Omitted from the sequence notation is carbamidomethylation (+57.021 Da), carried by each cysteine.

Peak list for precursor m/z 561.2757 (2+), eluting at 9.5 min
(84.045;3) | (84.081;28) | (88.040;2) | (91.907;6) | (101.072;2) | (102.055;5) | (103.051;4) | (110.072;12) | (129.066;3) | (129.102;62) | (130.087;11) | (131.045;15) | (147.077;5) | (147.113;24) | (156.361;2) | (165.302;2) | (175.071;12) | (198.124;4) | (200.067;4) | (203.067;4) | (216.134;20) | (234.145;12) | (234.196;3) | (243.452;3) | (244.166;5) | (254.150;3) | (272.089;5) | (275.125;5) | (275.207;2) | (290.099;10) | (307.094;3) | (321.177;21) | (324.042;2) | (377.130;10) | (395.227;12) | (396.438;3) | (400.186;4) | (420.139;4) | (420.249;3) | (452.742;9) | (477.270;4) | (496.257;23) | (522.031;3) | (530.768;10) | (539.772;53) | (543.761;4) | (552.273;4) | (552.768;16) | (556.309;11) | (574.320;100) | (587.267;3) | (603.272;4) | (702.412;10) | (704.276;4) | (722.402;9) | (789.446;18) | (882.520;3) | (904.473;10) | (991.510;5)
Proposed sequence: [+43.0058]-SSDSKPGVSSK
P(correct): 99%
Other possibilities: -
Modifications: carbamylation on the N-terminus; Chemical formula: C44H76N14O20; Calculated monoisotopic mass: 1120.5360 Da; Cleavages seen: 10 of 10; Taxon: Homo sapiens; Observed mass: 1120.537 Da; Order not fixed by the main ion series: none
Fragment ions:
m/z 147.113: y1
m/z 234.145: y2
m/z 321.177: y3
m/z 420.249: y4
m/z 477.270: y5
m/z 574.320: y6
m/z 702.412: y7
m/z 789.446: y8
m/z 395.227: y8++
m/z 904.473: y9
m/z 452.742: y9++
m/z 991.510: y10
m/z 496.257: y10++
m/z 131.045: b1
m/z 420.139: b4
m/z 129.102: y1-H2O
m/z 130.087: y1-NH3
m/z 216.134: y2-H2O
m/z 556.309: y6-H2O
m/z 200.067: b2-H2O
m/z 103.051: a1
m/z 552.273: prec-H2O++
m/z 552.768: prec-NH3++
m/z 147.077: int. SS-CO
m/z 175.071: int. SS
m/z 203.067: int. SD
m/z 254.150: int. PGV
m/z 272.089: int. SDS-H2O
m/z 290.099: int. SDS
m/z 84.081: immonium K-NH3
m/z 88.040: immonium D

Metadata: Sampled organism(s): Homo sapiens. Experimental condition: strain: U2OS; treatment: hydroxyurea; time: 2 h; extract: His10-SUMO-2 conjugate purification (denaturing). Enzyme: trypsin. Which fragmentation method? HCD.